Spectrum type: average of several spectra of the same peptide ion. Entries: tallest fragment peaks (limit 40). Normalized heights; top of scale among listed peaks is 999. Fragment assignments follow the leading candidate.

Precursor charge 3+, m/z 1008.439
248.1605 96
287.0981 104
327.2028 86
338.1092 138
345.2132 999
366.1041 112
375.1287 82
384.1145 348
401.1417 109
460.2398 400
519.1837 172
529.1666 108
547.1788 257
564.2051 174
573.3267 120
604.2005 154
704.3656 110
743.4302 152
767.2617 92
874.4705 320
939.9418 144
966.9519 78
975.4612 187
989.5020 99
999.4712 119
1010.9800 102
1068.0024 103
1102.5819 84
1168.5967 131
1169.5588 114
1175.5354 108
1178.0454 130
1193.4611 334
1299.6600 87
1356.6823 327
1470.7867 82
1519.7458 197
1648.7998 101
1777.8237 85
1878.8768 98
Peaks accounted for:
ion	m/z
y2 +TK	248.1605
y3 +P	345.2132
y4 +D	460.2398
y5 +L	573.3267
y7 +GI	743.4302
y8 +M	874.4705
y9 +D	989.5020
y10 +I	1102.5819
y18++	999.4712
b4	287.0981
b5 +N	401.1417
b6 +Y	564.2051
y3-H2O	327.2028
b5-NH3	384.1145
b6-NH3	547.1788
b7-NH3	604.2005
Best hit: GGDGNYGY(cam)NAATEEYGNMIDMGILDPTK (90%)
Elemental formula: C128H191N33O48S2
Intensity explained: 53%
Backbone bonds with an ion: 12 of 27
From protein: Chaperonin GroEL (groEL, P0A6F5)
Position in protein: 471-498
Order not shown by the fragments: G1-G4, G7-A10, A11-M18, G22-I23, T27-K28

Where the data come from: This one is from Escherichia coli. MS2 fragmentation method: HCD.